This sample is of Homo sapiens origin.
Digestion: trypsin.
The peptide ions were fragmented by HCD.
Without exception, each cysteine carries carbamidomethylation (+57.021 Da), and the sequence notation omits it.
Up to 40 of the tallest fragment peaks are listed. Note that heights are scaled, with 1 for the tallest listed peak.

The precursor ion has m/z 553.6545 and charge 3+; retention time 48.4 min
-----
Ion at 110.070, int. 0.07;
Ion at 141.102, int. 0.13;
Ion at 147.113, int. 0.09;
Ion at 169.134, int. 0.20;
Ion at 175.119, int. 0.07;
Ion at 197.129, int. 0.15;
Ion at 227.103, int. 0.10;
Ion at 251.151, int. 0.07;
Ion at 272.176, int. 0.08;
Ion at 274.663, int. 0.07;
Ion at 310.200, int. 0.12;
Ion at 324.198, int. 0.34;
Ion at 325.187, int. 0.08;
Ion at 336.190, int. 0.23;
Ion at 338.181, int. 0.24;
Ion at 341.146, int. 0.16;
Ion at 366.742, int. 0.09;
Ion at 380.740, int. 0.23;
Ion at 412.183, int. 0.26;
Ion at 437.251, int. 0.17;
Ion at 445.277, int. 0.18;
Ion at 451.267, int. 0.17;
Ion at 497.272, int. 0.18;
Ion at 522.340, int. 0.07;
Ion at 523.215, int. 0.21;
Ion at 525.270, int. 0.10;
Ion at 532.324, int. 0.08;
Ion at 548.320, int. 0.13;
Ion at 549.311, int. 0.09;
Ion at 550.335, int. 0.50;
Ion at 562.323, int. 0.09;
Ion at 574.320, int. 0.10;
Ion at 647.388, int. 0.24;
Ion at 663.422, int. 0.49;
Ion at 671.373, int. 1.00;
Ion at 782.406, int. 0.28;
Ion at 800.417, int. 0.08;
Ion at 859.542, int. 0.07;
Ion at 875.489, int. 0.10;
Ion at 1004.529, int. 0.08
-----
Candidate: ISHLVLPVQ[+0.9840]PENALK - 0.98
Modified residues: deamidation on Q9; Elemental formula: C76H127N19O22; Theoretical neutral mass: 1657.9403 Da; Matched intensity: 71%; Backbone bonds with an ion: 10 of 14; Source protein: Torsin-1A-interacting protein 1 (TOR1AIP1, Q5JTV8); Species: Homo sapiens; Neutral mass: 1657.942 Da; Order not fixed by the main ion series: I1-H3, N12-L14
Annotated peaks:
-----
Ion at 110.070, int. 0.07 = immonium H;
Ion at 141.102, int. 0.13 = ?;
Ion at 147.113, int. 0.09 = y1;
Ion at 169.134, int. 0.20 = PV-CO internal;
Ion at 175.119, int. 0.07 = ?;
Ion at 197.129, int. 0.15 = PV internal;
Ion at 227.103, int. 0.10 = Q[+0.9840]P internal;
Ion at 251.151, int. 0.07 = HL internal;
Ion at 272.176, int. 0.08 = ?;
Ion at 274.663, int. 0.07 = ?;
Ion at 310.200, int. 0.12 = ?;
Ion at 324.198, int. 0.34 = ?;
Ion at 325.187, int. 0.08 = ?;
Ion at 336.190, int. 0.23 = y6²⁺;
Ion at 338.181, int. 0.24 = b3;
Ion at 341.146, int. 0.16 = PEN internal;
Ion at 366.742, int. 0.09 = ?;
Ion at 380.740, int. 0.23 = b7²⁺;
Ion at 412.183, int. 0.26 = PENA internal;
Ion at 437.251, int. 0.17 = SHLV internal;
Ion at 445.277, int. 0.18 = y4;
Ion at 451.267, int. 0.17 = b4;
Ion at 497.272, int. 0.18 = ?;
Ion at 522.340, int. 0.07 = a5;
Ion at 523.215, int. 0.21 = ?;
Ion at 525.270, int. 0.10 = PENAL internal;
Ion at 532.324, int. 0.08 = b5-H2O;
Ion at 548.320, int. 0.13 = ?;
Ion at 549.311, int. 0.09 = ?;
Ion at 550.335, int. 0.50 = b5;
Ion at 562.323, int. 0.09 = ?;
Ion at 574.320, int. 0.10 = y5;
Ion at 647.388, int. 0.24 = ?;
Ion at 663.422, int. 0.49 = b6;
Ion at 671.373, int. 1.00 = y6;
Ion at 782.406, int. 0.28 = y7-H2O;
Ion at 800.417, int. 0.08 = y7;
Ion at 859.542, int. 0.07 = b8;
Ion at 875.489, int. 0.10 = ?;
Ion at 1004.529, int. 0.08 = ?
-----